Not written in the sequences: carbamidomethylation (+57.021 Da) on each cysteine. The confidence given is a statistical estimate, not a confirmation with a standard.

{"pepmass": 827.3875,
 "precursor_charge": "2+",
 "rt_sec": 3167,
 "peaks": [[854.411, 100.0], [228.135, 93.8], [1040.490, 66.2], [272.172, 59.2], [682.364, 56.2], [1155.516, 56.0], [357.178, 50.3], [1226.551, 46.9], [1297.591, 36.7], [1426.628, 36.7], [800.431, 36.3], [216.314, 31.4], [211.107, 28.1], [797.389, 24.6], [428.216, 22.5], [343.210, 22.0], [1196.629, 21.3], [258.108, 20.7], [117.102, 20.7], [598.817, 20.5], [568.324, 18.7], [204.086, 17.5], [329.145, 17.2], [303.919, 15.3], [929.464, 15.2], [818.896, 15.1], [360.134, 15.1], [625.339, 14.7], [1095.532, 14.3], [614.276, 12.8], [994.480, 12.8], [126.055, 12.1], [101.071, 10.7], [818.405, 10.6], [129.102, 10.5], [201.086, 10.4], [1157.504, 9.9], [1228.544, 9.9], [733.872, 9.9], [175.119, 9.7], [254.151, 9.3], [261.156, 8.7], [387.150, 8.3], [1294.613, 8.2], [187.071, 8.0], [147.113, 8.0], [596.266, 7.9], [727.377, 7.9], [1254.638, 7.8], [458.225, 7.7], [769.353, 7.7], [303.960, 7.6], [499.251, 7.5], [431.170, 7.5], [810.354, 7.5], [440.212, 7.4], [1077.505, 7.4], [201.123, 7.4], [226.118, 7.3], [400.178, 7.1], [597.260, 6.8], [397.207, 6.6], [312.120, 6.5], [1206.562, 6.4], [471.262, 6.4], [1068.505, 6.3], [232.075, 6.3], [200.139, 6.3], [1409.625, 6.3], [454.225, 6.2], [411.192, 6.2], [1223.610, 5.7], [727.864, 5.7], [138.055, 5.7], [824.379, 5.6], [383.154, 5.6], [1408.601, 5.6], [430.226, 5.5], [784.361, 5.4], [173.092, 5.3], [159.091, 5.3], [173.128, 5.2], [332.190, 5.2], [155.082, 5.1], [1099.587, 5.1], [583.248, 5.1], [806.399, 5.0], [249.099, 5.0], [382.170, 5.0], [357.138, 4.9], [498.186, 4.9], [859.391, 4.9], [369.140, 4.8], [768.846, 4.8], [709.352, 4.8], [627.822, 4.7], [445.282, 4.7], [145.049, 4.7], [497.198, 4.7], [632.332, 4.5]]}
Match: VQEAADWGDGGPQAPR
How sure: secure
Calculated mass: 1652.7543 Da
Intensity explained: 61%
Cleavages seen: 14 of 15
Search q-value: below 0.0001
Organism: Mus musculus
Precursor neutral mass: 1652.760 Da
Residues whose order the peaks leave open: V1-Q2
Fragment ions: {"175.119": "y1", "272.172": "y2", "343.210": "y3", "471.262": "y4", "568.324": "y5", "625.339": "y6", "682.364": "y7", "797.389": "y8", "854.411": "y9", "1040.490": "y10", "1155.516": "y11", "1226.551": "y12", "1297.591": "y13", "1426.628": "y14", "228.135": "b2", "357.178": "b3", "428.216": "b4", "499.251": "b5", "614.276": "b6", "1409.625": "y14-NH3", "768.846": "y15-H2O^2", "211.107": "b2-NH3", "411.192": "b4-NH3", "596.266": "b6-H2O", "200.139": "a2", "155.082": "int(GP)", "173.092": "int(EA-CO)", "187.071": "int(AD)", "201.086": "int(EA)", "226.118": "int(PQ)", "258.108": "int(QE)", "329.145": "int(QEA)", "387.150": "int(EAAD)", "101.071": "immonium Q", "159.091": "immonium W", "769.353": "y15-H2O^2 13C"}

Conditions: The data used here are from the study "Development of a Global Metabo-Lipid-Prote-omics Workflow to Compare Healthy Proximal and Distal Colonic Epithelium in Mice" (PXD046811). The specimen is from Mus musculus. Protease used: trypsin. Acquisition: HCD on Q Exactive HF-X.